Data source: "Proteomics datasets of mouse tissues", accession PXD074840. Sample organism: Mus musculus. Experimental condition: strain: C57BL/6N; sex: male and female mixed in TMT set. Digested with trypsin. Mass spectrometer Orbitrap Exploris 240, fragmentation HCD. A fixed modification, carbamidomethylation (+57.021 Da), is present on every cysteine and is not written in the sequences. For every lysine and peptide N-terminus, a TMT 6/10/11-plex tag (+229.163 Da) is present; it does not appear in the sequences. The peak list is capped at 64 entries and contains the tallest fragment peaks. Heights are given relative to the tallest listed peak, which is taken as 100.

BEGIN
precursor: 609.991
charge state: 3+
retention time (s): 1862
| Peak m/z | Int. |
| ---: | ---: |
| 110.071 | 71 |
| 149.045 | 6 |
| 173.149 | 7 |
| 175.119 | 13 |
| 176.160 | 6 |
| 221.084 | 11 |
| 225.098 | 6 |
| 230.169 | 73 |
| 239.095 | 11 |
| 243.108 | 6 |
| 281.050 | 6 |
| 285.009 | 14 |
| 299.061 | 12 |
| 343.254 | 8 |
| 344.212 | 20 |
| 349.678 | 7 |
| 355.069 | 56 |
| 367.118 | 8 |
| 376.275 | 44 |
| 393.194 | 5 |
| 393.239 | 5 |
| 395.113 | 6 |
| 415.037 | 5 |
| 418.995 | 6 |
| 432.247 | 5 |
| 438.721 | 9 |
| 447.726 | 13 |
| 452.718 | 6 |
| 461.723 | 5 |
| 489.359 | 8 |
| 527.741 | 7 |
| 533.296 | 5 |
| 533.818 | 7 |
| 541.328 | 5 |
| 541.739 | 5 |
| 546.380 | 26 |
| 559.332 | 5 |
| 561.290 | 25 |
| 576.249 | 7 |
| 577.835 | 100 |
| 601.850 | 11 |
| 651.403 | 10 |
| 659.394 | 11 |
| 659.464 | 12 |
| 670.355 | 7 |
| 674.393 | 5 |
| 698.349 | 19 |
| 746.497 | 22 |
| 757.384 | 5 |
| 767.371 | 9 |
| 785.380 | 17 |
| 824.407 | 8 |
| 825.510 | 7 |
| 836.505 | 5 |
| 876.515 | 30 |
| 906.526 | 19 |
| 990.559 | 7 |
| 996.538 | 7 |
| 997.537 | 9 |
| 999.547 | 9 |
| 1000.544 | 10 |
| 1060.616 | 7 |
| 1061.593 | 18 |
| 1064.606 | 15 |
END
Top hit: MAEHSHCSLGIK - secure
Formula: C72[13C]8H132N20[15N]2O22S2; Calculated monoisotopic mass: 1826.9537 Da; Bond coverage: 10 of 11; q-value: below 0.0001; Order not shown by the fragments: M1-A2
Fragment matches:
* 110.071 = H immonium
* 230.169 = intact tag
* 349.678 = b4++
* 376.275 = y1+
* 393.194 = b5++
* 432.247 = b2+
* 452.718 = b6-H2O++
* 461.723 = b6++
* 489.359 = y2+
* 533.296 = a3+
* 541.739 = b7++
* 546.380 = y3+
* 561.290 = b3+
* 576.249 = b8-H2O++
* 659.464 = y4+
* 670.355 = a4+
* 698.349 = b4+
* 746.497 = y5+
* 757.384 = a5+
* 767.371 = b5-H2O+
* 785.380 = b5+
* 906.526 = y6+